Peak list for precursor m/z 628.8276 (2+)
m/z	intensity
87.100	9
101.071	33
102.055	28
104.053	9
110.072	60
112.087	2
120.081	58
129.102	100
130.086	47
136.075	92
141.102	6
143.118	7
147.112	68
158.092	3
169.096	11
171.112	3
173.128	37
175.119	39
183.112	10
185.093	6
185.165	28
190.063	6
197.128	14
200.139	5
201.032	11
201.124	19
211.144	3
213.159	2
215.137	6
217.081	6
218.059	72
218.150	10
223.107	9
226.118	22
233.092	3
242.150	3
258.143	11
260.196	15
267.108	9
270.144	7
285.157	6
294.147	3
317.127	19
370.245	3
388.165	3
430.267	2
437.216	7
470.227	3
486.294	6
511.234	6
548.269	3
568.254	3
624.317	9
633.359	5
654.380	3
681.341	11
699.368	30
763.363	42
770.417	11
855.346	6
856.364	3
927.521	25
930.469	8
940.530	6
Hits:
1) GC[Carbamidomethyl]VAVHEMLLK [99%]
Modifications: carbamidomethylation on C2; Elemental formula: C54H93N15O15S2; Monoisotopic mass: 1255.6417 Da; Precursor mass error: -0.8 ppm; Intensity explained: 41%; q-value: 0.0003; Precursor neutral mass: 1255.641 Da; Residues whose order the peaks leave open: G1-C2, E7-L9
Assignments: 147.112 y1+, 260.196 y2+, 633.359 y5+, 770.417 y6+, 940.530 y8+, 218.059 b2+, 317.127 b3+, 388.165 b4+, 129.102 y1-H2O+, 130.086 y1-NH3+, 190.063 a2+, 437.216 int AVHE, 511.234 int HEML, 102.055 imm E, 104.053 imm M, 110.072 imm H

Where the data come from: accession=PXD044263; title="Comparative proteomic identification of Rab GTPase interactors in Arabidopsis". Sample species: Arabidopsis thaliana. Experimental condition: strain: Col-0; material: roots; treatment: naphthyl acetic acid; dose: 5 µM; time: 3 days after treatment (17 days growth); medium: 0.3x Murashige and Skoog, 1% sucrose, liquid; extract: anti-GFP co-immunoprecipitation of crosslinked microsomes. Protease: trypsin. The mass spectrometer used for acquisition was Q Exactive.